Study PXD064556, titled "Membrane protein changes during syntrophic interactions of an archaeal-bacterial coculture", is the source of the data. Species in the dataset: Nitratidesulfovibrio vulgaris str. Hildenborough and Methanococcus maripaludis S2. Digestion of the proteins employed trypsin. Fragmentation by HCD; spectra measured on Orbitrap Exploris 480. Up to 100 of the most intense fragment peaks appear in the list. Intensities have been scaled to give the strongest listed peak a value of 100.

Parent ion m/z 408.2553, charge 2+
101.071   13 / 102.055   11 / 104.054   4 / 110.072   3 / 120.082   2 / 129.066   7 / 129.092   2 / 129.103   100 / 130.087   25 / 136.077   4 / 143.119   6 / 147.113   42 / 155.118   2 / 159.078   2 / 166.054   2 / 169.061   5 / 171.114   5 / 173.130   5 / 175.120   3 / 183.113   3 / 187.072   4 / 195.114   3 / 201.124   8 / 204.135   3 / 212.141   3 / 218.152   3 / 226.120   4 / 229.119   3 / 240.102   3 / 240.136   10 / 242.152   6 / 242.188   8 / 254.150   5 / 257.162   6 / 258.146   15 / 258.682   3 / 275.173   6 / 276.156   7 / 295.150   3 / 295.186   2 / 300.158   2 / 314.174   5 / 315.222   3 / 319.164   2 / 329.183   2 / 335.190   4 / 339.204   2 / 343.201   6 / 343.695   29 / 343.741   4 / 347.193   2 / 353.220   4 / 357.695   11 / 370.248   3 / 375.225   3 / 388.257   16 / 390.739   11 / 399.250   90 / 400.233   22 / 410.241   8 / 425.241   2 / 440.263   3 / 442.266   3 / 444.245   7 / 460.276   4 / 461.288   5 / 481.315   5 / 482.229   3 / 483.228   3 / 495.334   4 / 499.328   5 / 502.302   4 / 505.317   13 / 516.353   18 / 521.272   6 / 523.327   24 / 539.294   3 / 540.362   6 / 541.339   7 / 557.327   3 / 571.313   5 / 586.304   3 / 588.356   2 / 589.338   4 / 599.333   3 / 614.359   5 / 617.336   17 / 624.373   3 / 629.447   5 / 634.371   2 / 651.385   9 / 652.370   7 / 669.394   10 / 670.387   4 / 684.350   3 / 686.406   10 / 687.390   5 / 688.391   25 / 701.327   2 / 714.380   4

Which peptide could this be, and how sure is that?
EGIKLQK
Estimated confidence: almost certain, 98%

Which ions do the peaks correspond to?
| m/z | ion |
|---|---|
| 101.071 | imm. Q |
| 102.055 | a1 |
| 129.103 | y1-H2O |
| 130.087 | y1-NH3 |
| 147.113 | y1 |
| 159.078 | a2 |
| 169.061 | b2-H2O |
| 187.072 | b2 |
| 257.162 | y2-H2O |
| 258.146 | y2-NH3 |
| 258.682 | y4++ |
| 275.173 | y2 |
| 300.158 | b3 |
| 315.222 | y5++ |
| 370.248 | y3-H2O |
| 388.257 | y3 |
| 399.250 | prec-H2O++ |
| 410.241 | b4-H2O |
| 499.328 | y4-NH3 |
| 516.353 | y4 |
| 523.327 | b5-H2O |
| 541.339 | b5 |
| 651.385 | b6-H2O |
| 652.370 | b6-NH3 |
| 669.394 | b6 |

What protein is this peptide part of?
Uncharacterized protein (MMP0335, Q6M0D6, Methanococcus maripaludis), residues 66 to 72.

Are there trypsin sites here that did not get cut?
missed=1; after K4.